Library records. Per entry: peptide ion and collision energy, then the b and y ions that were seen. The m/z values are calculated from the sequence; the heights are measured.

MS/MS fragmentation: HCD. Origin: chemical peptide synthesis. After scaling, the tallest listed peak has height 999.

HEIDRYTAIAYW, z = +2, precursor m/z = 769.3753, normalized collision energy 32
205.097 469 y1
267.109 245 b2
368.160 452 y2
380.193 30 b3
407.696 17 b6^2
439.198 13 y3
458.220 130 b7^2
493.738 829 b8^2
495.220 25 b4
550.280 751 b9^2
585.799 999 b10^2
651.321 38 b5
667.330 104 b11^2
814.384 26 b6
887.430 19 y7
915.432 58 b7
986.469 490 b8
1043.531 53 y8
1099.553 379 b9
1158.558 70 y9
1170.590 848 b10
1271.642 240 y10
1333.654 230 b11
1400.684 155 y11

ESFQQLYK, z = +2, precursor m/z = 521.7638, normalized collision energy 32
147.113 770 y1
217.082 114 b2
310.176 999 y2
340.192 33 y5^2
413.727 134 y6^2
423.260 390 y3
457.243 7 y7^2
551.319 491 y4
620.267 13 b5
679.377 397 y5
733.352 7 b6
826.446 279 y6
913.478 102 y7

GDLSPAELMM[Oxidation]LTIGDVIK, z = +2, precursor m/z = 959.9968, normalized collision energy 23
147.113 29 y1
260.197 21 y2
286.140 23 b3
359.265 15 y3
373.172 152 b4
474.292 59 y4
531.314 138 y5
541.262 25 b6
644.398 57 y6
670.304 63 b7
745.445 115 y7
773.915 999 y14^2
783.388 57 b8
817.431 235 y15^2
873.973 20 y16^2
1061.464 20 b10
1136.605 110 y10
1174.548 71 b11
1249.689 95 y11
1275.596 20 b12
1378.732 76 y12
1388.680 23 b13
1546.822 131 y14

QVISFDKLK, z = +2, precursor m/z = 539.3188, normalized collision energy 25
147.113 163 y1
228.134 479 b2
260.197 77 y2
341.218 103 b3
369.213 116 y6^2
388.292 153 y3
425.755 208 y7^2
428.250 18 b4
466.266 18 b8^2
475.289 27 y8^2
503.319 108 y4
650.387 178 y5
690.346 28 b6
737.419 667 y6
818.441 13 b7
850.503 999 y7
931.525 53 b8
949.572 50 y8

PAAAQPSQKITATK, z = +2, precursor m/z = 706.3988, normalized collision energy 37
147.113 140 y1
169.097 662 b2
240.134 999 b3
248.160 147 y2
311.171 556 b4
319.198 71 y3
420.245 213 y4
438.761 18 y8^2
439.230 221 b5
440.238 30 b9^2
487.287 108 y9^2
533.329 116 y5
622.354 39 y12^2
657.872 27 y13^2
661.424 89 y6
751.373 29 b8
789.483 51 y7
876.515 76 y8
879.468 32 b9
973.568 741 y9
1172.663 94 y11
1243.700 65 y12
1314.738 23 y13

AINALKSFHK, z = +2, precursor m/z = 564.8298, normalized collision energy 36
147.113 479 y1
185.128 579 b2
284.172 495 y2
299.171 999 b3
370.208 532 b4
380.229 96 y6^2
415.748 107 y7^2
431.240 219 y3
472.769 399 y8^2
483.293 89 b5
518.272 712 y4
529.311 165 y9^2
646.367 593 y5
698.420 65 b7
759.451 364 y6
830.488 420 y7
845.488 64 b8
944.531 979 y8
982.547 118 b9

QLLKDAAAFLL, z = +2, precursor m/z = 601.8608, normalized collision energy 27
132.102 115 y1
242.150 95 b2
245.186 520 y2
355.234 42 b3
392.254 43 y3
406.237 170 b8^2
479.771 452 b9^2
536.313 93 b10^2
669.393 28 b6
740.430 64 b7
811.467 460 b8
848.488 34 y8
958.536 999 b9
961.572 76 y9
1071.620 99 b10

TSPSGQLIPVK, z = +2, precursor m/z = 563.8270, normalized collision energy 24
147.113 51 y1
189.087 101 b2
343.234 137 y3
456.318 24 y4
469.787 999 y9^2
513.303 39 y10^2
671.336 22 b7
754.482 22 y7
784.420 27 b8
841.514 37 y8
938.567 107 y9

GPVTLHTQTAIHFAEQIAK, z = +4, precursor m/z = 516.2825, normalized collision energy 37
147.113 970 y1
155.081 477 b2
218.150 754 y2
254.150 323 b3
331.234 278 y3
403.724 85 y7^2
459.293 95 y4
472.253 519 y8^2
532.283 243 y14^3
564.314 223 y10^2
569.977 130 y15^3
588.335 297 y5
659.372 689 y6
729.391 293 y13^2
797.920 108 y14^2
806.441 999 y7
943.500 359 y8

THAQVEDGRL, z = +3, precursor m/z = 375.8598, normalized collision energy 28
132.102 262 y1
239.114 458 b2
310.151 302 b3
345.224 588 y3
438.210 770 b4
460.251 999 y4
537.278 228 b5
589.294 347 y5

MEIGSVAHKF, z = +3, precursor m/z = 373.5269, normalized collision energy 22
166.086 623 y1
216.124 54 y3^2
251.642 58 y4^2
261.090 479 b2
294.181 212 y2
301.176 53 y5^2
344.692 98 y6^2
429.745 999 y8^2
431.240 197 y3
494.267 636 y9^2
502.277 405 y4
518.228 69 b5
601.346 88 y5
688.378 136 y6
745.399 680 y7

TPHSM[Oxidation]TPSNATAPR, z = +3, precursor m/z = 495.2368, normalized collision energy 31
175.119 178 y1
199.108 86 b2
212.103 39 b4^2
272.172 253 y2
343.209 424 y3
407.214 121 y8^2
423.199 84 b4
428.187 67 b8^2
444.257 999 y4
515.294 461 y5
520.727 109 b10^2
570.234 69 b5
629.337 440 y6
671.282 366 b6
716.369 216 y7
813.421 92 y8
855.367 107 b8
969.409 109 b9